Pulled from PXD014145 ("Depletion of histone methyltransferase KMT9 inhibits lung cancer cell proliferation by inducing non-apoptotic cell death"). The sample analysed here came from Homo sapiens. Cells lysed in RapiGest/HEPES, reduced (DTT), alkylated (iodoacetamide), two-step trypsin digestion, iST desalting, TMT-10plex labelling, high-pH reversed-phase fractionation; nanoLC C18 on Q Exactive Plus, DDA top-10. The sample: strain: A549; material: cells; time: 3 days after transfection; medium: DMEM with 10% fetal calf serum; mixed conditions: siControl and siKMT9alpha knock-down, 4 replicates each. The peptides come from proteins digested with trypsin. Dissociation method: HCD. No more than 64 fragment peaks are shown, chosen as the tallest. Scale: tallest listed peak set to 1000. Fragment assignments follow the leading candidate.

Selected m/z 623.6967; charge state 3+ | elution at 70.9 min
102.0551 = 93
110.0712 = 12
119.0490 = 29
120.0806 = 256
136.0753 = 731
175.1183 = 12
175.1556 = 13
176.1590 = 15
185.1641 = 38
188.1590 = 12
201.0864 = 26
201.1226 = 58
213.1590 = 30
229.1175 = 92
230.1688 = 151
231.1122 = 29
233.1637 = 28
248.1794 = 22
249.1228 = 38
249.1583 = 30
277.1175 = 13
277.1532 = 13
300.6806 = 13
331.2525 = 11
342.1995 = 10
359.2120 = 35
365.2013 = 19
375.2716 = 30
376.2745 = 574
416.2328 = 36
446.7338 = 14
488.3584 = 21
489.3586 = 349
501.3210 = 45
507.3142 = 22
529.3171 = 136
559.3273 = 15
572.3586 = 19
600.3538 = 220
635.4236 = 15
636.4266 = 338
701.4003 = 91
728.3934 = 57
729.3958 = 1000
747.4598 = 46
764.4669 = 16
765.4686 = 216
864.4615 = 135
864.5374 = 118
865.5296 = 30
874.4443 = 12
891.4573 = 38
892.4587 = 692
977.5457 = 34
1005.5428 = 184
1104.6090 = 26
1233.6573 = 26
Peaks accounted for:
| m/z | ion |
|---|---|
| 376.2745 | y1 |
| 489.3586 | y2 |
| 636.4266 | y3 |
| 765.4686 | y4 |
| 864.5374 | y5 |
| 359.2120 | b1 |
| 416.2328 | b2 |
| 529.3171 | b3 |
| 600.3538 | b4 |
| 729.3958 | b5 |
| 892.4587 | b6 |
| 1005.5428 | b7 |
| 1104.6090 | b8 |
| 1233.6573 | b9 |
| 747.4598 | y4-H2O |
| 874.4443 | b6-H2O |
| 501.3210 | a3 |
| 572.3586 | a4 |
| 701.4003 | a5 |
| 864.4615 | a6 |
| 977.5457 | a7 |
| 185.1641 | IV-CO internal |
| 201.0864 | AE internal |
| 201.1226 | VE-CO internal |
| 213.1590 | IV internal |
| 229.1175 | VE internal |
| 249.1228 | EF-CO internal |
| 249.1583 | YI-CO internal |
| 277.1175 | EF internal |
| 277.1532 | YI internal |
| 342.1995 | IVE internal |
| 102.0551 | E immonium |
| 120.0806 | F immonium |
| 136.0753 | Y immonium |
| 230.1688 | tag ion |
Peptide candidates:
1) [+229.1629]-EGLAEYIVEFLK[+229.1629], 0.99
Modifications: a TMT 6/10/11-plex tag on the N-terminus and a TMT 6/10/11-plex tag on K12 | Molecular formula: C83[13C]8H143N15[15N]2O24 | Calculated mass: 1868.0701 Da | Mass error: -1.0 ppm | Explained intensity: 93% | Source protein: DNA mismatch repair protein Mlh1 (MLH1, P40692) | Position in protein: 605-616